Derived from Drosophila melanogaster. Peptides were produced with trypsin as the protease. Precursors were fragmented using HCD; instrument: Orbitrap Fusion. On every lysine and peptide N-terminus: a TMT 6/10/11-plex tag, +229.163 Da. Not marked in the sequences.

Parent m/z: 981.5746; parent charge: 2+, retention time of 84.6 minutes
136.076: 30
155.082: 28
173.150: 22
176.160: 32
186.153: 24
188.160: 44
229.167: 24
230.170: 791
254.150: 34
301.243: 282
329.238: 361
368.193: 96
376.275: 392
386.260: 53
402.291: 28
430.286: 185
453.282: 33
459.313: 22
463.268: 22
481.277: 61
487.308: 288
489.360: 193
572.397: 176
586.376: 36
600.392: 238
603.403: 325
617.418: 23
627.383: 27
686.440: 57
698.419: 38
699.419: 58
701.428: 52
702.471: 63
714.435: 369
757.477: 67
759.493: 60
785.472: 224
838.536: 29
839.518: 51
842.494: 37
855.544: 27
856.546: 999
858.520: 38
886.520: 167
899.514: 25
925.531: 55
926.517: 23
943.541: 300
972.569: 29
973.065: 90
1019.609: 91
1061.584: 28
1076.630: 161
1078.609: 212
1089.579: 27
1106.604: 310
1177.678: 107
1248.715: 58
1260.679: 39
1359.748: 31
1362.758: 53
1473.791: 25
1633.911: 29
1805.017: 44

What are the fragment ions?
  136.076 imm(Y)
  155.082 internal-PG
  230.170 whole tag
  254.150 internal-PGV
  301.243 a1
  329.238 b1
  368.193 internal-PGVN
  376.275 y1
  402.291 a2
  430.286 b2
  459.313 a3
  481.277 internal-PGVNL
  487.308 b3
  489.360 y2
  572.397 a4
  586.376 y3-NH3
  600.392 b4
  603.403 y3
  686.440 a5
  702.471 y4
  714.435 b5
  757.477 a6
  759.493 y5
  785.472 b6
  839.518 y6-NH3
  856.546 y6
  858.520 a7
  886.520 b7
  925.531 b8-H2O
  926.517 b8-NH3
  943.541 b8
  972.569 precursor-H2O²⁺
  973.065 precursor-NH3²⁺
  1019.609 y7
  1076.630 y8
  1078.609 a9
  1089.579 b9-NH3
  1106.604 b9
  1177.678 y9
  1248.715 y10
  1260.679 b11
  1359.748 b12
  1362.758 y11
  1473.791 b13
  1633.911 y14

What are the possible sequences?
VTGLNATGYPGVNLK [0.99]

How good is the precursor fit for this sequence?
-0.3 ppm, based on a calculated m/z of 981.5749.

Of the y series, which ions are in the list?
y1, y2, y3, y4, y5, y6, y7, y8, y9, y10, y11 and y14.

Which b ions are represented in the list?
b1, b2, b3, b4, b5, b6, b7, b8, b9, b11, b12 and b13.